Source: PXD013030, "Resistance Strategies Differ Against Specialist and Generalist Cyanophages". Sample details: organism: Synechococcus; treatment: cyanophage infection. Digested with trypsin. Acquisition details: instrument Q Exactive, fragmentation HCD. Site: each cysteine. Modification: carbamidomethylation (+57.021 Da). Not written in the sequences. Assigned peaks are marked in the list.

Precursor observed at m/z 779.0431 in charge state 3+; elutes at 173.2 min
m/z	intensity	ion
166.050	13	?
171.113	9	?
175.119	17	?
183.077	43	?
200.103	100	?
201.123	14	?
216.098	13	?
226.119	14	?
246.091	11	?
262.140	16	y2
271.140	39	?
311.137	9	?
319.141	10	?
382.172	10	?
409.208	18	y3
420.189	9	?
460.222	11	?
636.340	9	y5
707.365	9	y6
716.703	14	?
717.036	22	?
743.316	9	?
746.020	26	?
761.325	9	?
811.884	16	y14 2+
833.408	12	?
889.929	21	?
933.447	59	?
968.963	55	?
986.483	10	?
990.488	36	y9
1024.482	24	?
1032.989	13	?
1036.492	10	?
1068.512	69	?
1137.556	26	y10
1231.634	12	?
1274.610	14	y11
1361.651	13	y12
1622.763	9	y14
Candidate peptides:
1. DALARGENFSHFGPEANLFDK (strong, 90%)
Molecular formula: C104H151N29O33 | Theoretical neutral mass: 2334.1029 Da | Precursor mass error: +2.0 ppm | Intensity explained: 19% | Cleavages seen: 9 of 20 | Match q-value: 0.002 | Specificity: one end was not made by the enzyme